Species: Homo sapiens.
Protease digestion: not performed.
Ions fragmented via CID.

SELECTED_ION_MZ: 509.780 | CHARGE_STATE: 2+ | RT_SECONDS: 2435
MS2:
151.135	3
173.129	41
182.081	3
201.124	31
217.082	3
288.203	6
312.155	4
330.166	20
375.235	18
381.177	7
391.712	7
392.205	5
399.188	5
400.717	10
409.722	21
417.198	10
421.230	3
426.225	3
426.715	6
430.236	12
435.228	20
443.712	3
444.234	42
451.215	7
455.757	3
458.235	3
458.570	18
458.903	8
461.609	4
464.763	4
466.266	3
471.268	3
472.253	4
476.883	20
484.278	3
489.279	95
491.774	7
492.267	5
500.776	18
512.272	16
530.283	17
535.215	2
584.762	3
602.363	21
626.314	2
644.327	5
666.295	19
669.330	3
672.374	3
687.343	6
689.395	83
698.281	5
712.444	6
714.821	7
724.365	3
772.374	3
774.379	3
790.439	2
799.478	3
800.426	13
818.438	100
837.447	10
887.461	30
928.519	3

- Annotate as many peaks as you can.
  a2 173.129
b2 201.124
int. ES 217.082
y2 288.203
b3-H2O 312.155
b3 330.166
y3 375.235
b4-H2O 399.188
y7-H2O²⁺ 400.717
y7²⁺ 409.722
b4 417.198
b8-H2O²⁺ 435.228
b8²⁺ 444.234
y8²⁺ 466.266
y4-H2O 471.268
y4-NH3 472.253
y4 489.279
precursor-H2O²⁺ 500.776
b5-H2O 512.272
b5 530.283
y5 602.363
b6-H2O 626.314
b6 644.327
y6-NH3 672.374
y6 689.395
y7-H2O 800.426
y7 818.438
b8 887.461

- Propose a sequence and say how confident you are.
  SLESINSRL (99%)